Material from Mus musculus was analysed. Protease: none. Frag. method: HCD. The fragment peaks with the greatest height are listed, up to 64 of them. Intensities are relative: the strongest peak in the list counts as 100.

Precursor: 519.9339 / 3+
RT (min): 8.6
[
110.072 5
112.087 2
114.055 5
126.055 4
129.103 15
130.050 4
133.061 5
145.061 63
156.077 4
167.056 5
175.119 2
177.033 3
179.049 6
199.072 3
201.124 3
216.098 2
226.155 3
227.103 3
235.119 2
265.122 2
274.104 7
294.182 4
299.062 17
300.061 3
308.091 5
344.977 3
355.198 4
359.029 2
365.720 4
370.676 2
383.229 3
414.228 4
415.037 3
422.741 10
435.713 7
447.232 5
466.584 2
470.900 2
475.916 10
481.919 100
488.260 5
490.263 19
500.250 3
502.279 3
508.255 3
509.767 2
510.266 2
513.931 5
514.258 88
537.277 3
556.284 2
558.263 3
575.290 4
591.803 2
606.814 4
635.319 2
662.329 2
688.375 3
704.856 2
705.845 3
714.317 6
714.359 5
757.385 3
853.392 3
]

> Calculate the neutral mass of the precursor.
(m/z − 1.00728) × 3 = 1556.780 Da.

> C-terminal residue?
N (asparagine).

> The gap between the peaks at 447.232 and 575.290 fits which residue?
The difference is 128.058, which corresponds to glutamine (Q), residue mass 128.059.

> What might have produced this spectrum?
(ac)-ASQRNDRIQASRN
Match probability: 0.99

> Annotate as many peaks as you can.
133.061 = y1, 447.232 = y4, 575.290 = y5, 688.375 = y6, 422.741 = y7 2+, 537.277 = y9 2+, 114.055 = b1, 714.317 = b6, 435.713 = b7 2+, 556.284 = b9 2+, 591.803 = b10 2+, 635.319 = b11 2+, 558.263 = y5-NH3, 414.228 = y7-NH3 2+, 606.814 = y10-NH3 2+, 714.359 = y12-NH3 2+, 853.392 = b7-NH3, 704.856 = b12-NH3 2+, 513.931 = p-H2O 3+, 514.258 = p-NH3 3+, 112.087 = immonium R-NH3

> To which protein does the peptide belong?
Alanine aminotransferase 1 (Gpt, Q8QZR5), residues 2 to 14.

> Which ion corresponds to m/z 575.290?
The peak at m/z 575.290 is assigned to y5, which represents the last 5 residues (QASRN), charge 1+.

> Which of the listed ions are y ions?
y1, y4, y5, y6, y7 and y9.

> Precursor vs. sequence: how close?
Calculated m/z: 519.9329; error: +2.0 ppm.